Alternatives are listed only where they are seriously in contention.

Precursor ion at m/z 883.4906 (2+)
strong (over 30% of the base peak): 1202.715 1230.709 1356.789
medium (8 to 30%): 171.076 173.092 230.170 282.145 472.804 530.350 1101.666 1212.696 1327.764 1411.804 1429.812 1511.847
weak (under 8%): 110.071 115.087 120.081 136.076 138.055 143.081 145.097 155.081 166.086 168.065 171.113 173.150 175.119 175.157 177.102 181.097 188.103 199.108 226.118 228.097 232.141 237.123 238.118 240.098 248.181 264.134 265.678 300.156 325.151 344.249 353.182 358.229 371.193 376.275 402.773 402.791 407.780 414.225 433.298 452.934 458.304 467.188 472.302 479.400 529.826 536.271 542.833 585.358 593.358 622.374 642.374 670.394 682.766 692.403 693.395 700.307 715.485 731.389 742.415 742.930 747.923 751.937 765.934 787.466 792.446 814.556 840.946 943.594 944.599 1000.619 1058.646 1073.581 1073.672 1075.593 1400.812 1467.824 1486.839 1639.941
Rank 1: [+229.1629]-QK[+229.1629]VEGTEPTTAF
Confidence in the match: 99%
PTMs: a TMT 6/10/11-plex tag on the N-terminus and a TMT 6/10/11-plex tag on K2 | Molecular formula: C73[13C]8H130N16[15N]2O25 | Error: +0.2 ppm | Bond coverage: 10 of 11 | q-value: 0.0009 | Cleavage: one end was not made by the enzyme
Interpreted peaks: 166.09 (y1) | 237.12 (y2) | 536.27 (y5) | 358.23 (b1) | 715.49 (b2) | 814.56 (b3) | 943.59 (b4) | 1000.62 (b5) | 1101.67 (b6) | 1230.71 (b7) | 1327.76 (b8) | 1212.70 (b7-H2O) | 1511.85 (b10-H2O) | 1073.67 (a6) | 1202.72 (a7) | 145.10 (internal TA-CO) | 155.08 (internal TA-H2O) | 171.11 (internal PT-CO) | 173.09 (internal TA) | 181.10 (internal PT-H2O) | 199.11 (internal PT) | 282.15 (internal PTT-H2O) | 300.16 (internal PTT) | 371.19 (internal PTTA) | 120.08 (imm(F)) | 230.17 (intact tag)

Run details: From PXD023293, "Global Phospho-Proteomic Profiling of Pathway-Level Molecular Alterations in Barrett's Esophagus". Sample origin: Homo sapiens. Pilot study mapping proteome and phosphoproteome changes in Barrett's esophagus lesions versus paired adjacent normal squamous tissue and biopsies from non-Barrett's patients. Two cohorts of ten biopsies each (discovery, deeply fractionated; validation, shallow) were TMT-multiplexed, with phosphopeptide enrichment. The sample: material: esophageal biopsy; multiplexed: Barrett's esophagus, paired adjacent normal and non-Barrett's control biopsies. Protease for the digest: trypsin. MS/MS acquired on Q Exactive HF-X. The peak lists were processed by MaxQuant, which moves fragments of known charge to their 1+ m/z.